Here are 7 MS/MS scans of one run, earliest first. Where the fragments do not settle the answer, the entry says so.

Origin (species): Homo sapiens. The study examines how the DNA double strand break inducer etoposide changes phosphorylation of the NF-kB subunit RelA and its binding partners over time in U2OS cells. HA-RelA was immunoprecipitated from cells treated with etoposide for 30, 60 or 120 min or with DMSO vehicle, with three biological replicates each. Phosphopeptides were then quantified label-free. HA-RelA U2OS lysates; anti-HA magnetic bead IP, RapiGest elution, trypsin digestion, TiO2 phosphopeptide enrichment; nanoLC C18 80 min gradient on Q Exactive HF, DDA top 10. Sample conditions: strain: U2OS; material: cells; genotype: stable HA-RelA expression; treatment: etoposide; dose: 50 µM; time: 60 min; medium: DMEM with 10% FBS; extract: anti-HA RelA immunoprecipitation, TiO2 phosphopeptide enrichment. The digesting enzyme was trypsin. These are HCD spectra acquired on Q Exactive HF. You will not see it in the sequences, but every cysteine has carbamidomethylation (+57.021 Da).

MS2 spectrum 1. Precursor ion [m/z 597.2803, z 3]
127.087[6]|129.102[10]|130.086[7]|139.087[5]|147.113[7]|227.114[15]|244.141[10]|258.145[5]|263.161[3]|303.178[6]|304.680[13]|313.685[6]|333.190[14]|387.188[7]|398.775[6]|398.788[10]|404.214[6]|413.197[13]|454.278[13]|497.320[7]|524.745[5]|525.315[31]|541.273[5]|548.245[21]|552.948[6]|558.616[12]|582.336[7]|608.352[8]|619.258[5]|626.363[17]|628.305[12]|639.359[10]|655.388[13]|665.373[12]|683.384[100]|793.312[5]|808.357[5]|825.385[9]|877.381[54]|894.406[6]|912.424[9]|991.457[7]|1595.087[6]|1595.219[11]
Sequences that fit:
1. SRPLATGPSS[+79.9663]QSHQEK [probable, 95%]
Identified fragments: 129.102 = y1-H2O, 130.086 = y1-NH3, 147.113 = y1, 227.114 = b2-NH3, 244.141 = b2, 258.145 = y2-H2O, 263.161 = b5++, 304.680 = b6-H2O++, 313.685 = b6++, 333.190 = b7-H2O++, 387.188 = y3-NH3, 404.214 = y3, 413.197 = y7-H3PO4++, 454.278 = b4, 497.320 = a5, 525.315 = b5, 541.273 = y4, 608.352 = b6-H2O, 626.363 = b6, 628.305 = y5, 655.388 = a7, 665.373 = b7-H2O, 683.384 = b7, 825.385 = y7-H3PO4, 912.424 = y8-H3PO4

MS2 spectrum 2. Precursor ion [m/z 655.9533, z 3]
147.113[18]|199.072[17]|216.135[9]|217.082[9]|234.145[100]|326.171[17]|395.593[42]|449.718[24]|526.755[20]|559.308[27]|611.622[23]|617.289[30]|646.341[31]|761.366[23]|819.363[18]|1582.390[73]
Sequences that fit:
1. ESLKDSSS[+79.9663]PGHDSPLDSK [uncertain, 60%]
2. ESLKDSS[+79.9663]SPGHDSPLDSK [outside chance, 15%]
3. ESLKDS[+79.9663]SSPGHDSPLDSK [outside chance, 15%]
4. something unlisted [outside chance, 10%]
Positional isomers that this scan does not fully resolve.
Identified fragments for the leading candidate: 147.113 = y1, 199.072 = b2-H2O, 216.135 = y2-H2O, 217.082 = b2, 234.145 = y2, 326.171 = int PLD, 449.718 = y8++, 526.755 = y10++, 559.308 = y5, 646.341 = y6, 761.366 = y7

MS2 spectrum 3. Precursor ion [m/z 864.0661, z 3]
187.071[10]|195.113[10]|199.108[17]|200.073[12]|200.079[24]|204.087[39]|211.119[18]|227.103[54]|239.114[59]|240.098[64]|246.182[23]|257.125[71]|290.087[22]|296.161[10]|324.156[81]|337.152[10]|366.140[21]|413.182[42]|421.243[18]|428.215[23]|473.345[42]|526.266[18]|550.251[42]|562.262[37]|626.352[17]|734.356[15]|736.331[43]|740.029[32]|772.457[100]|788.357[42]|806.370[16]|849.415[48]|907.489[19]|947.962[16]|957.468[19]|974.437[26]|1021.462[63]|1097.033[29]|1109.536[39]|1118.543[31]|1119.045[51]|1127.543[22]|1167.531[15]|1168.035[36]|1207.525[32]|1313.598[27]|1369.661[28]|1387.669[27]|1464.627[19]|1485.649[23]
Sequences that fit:
1. QQPPEPEWIGDGESTS[+79.9663]PSDKVVK [probable, 85%]
2. something unlisted [outside chance, 15%]
Identified fragments: 187.071 = int GE, 195.113 = int PP, 199.108 = int PE-CO, 227.103 = int PE, 239.114 = b2-H2O, 240.098 = b2-NH3, 246.182 = y2, 257.125 = b2, 324.156 = int PPE, 337.152 = b3-NH3, 413.182 = int PEW, 421.243 = y8-H3PO4++, 428.215 = int PSDK, 473.345 = y4, 526.266 = int PEWI, 550.251 = int PPEPE, 562.262 = b5-H2O, 626.352 = int PSDKVV, 736.331 = int PPEPEW, 772.457 = y7, 788.357 = b7-H2O, 806.370 = b7, 974.437 = b8-H2O, 1118.543 = y21-H3PO4++, 1119.045 = y21-H3PO4++ iso1, 1127.543 = y10, 1167.531 = y21++, 1168.035 = y21++ iso1, 1313.598 = y12, 1387.669 = y14-H3PO4, 1485.649 = y14

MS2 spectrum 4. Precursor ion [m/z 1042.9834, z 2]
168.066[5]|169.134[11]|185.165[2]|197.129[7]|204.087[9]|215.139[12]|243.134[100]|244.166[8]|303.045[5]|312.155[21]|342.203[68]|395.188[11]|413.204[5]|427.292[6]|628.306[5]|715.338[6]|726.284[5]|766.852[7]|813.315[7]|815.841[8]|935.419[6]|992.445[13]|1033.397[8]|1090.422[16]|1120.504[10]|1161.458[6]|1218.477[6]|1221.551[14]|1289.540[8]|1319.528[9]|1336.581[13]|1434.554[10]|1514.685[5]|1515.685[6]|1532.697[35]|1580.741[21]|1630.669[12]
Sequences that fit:
1. IEVLPVDTGAGGYSGNSGS[+79.9663]PK [favoured, 75%]
2. IEVLPVDTGAGGYSGNS[+79.9663]GSPK [outside chance, 20%]
Positional isomers that this scan does not fully resolve.
Identified fragments for the leading candidate: 169.134 = int PV-CO, 197.129 = int PV, 215.139 = a2, 243.134 = b2, 244.166 = y2, 312.155 = int PVD, 342.203 = b3, 413.204 = int PVDT, 628.306 = y7-H3PO4, 715.338 = y8-H3PO4, 726.284 = y7, 766.852 = y17-H3PO4++, 813.315 = y8, 815.841 = y17++, 935.419 = y10-H3PO4, 992.445 = y11-H3PO4, 1033.397 = y10, 1090.422 = y11, 1120.504 = y13-H3PO4, 1161.458 = y12, 1218.477 = y13, 1221.551 = y14-H3PO4, 1319.528 = y14, 1336.581 = y15-H3PO4, 1434.554 = y15, 1532.697 = y17-H3PO4, 1630.669 = y17

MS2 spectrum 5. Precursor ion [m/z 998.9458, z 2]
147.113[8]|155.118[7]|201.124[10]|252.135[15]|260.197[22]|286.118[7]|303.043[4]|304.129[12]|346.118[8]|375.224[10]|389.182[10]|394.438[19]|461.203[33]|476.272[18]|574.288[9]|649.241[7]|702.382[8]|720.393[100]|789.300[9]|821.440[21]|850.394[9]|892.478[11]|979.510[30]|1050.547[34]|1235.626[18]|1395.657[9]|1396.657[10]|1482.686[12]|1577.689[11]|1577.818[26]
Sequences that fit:
1. LSS[+79.9663]FSCGQASATPFTDIK [favoured, 80%]
2. LS[+79.9663]SFSCGQASATPFTDIK [outside chance, 10%]
Positional isomers that this scan does not fully resolve.
Identified fragments for the leading candidate: 147.113 = y1, 201.124 = b2, 260.197 = y2, 346.118 = int CGQ, 375.224 = y3, 461.203 = int PFTD, 476.272 = y4, 574.288 = int PFTDI, 702.382 = y6-H2O, 720.393 = y6, 821.440 = y7, 892.478 = y8, 979.510 = y9, 1050.547 = y10, 1235.626 = y12, 1395.657 = y13, 1396.657 = y13 iso1, 1482.686 = y14

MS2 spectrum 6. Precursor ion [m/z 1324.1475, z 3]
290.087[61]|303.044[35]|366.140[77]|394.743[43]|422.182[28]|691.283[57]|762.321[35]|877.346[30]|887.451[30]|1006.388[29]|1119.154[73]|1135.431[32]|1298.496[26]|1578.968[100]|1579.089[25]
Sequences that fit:
1. IEPPTSYVSDGCADGEES[+79.9663]DCLT[+79.9663]EYEEDAGPDCSR [outside chance, 25%]
2. IEPPTSYVS[+79.9663]DGCADGEESDCLT[+79.9663]EYEEDAGPDCSR [outside chance, 15%]
3. IEPPTSYVS[+79.9663]DGCADGEES[+79.9663]DCLTEYEEDAGPDCSR [outside chance, 10%]
4. something unlisted [uncertain, 50%]
Positional isomers that this scan does not fully resolve.
Identified fragments for the leading candidate: 422.182 = y3, 691.283 = y6, 762.321 = y7, 877.346 = y8, 887.451 = b8, 1006.388 = y9, 1135.431 = y10, 1298.496 = y11

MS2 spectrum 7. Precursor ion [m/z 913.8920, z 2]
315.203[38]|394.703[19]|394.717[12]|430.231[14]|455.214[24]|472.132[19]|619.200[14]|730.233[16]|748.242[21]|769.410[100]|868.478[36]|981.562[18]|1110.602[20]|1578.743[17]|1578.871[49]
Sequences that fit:
1. S[+79.9663]DDDGFEIVPIEDPAK [probable, 90%]
Identified fragments: 315.203 = y3, 430.231 = y4, 455.214 = int PIED, 472.132 = b5-H3PO4, 619.200 = b6-H3PO4, 748.242 = b7-H3PO4, 769.410 = y7, 868.478 = y8, 981.562 = y9, 1110.602 = y10